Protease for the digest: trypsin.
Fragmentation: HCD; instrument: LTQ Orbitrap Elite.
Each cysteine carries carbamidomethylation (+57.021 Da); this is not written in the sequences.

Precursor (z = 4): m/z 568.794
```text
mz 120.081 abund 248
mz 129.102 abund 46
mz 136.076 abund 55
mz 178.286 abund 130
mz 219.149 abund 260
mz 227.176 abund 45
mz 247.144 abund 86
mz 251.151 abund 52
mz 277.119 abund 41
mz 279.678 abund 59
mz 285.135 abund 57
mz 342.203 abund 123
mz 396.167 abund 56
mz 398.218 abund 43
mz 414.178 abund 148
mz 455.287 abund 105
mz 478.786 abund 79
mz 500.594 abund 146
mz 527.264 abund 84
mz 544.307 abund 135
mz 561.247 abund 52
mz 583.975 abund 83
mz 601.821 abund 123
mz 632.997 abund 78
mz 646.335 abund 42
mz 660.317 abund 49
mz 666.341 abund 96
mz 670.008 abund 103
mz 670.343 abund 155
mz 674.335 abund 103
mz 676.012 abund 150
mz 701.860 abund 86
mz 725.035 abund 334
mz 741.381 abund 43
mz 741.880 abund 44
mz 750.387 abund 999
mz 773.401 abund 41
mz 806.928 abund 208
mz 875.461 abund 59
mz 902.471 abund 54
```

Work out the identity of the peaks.
ion	m/z
F immonium	120.08
a2	219.15
b2	247.14
HL internal	251.15
FE internal	277.12
y4++	279.68
FH internal	285.14
EFH-H2O internal	396.17
FHL internal	398.22
EFH internal	414.18
y8++	478.79
y13+++	500.59
EFHL internal	527.26
y9++	544.31
FEFH internal	561.25
y15+++	583.98
y10++	601.82
y16+++	633.00
b5	660.32
y11++	666.34
y17+++	676.01
y12++	701.86
y18+++	725.04
y13-H2O++	741.38
y13-NH3++	741.88
y13++	750.39
b6	773.40
y14++	806.93
y15++	875.46

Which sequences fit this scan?
VFEFHLPAEDMAVIDRLNR
Probability correct: 99%

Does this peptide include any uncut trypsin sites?
Yes; the enzyme missed 1, after R16.

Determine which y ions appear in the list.
y4, y8, y9, y10, y11, y12, y13, y14, y15, y16, y17 and y18.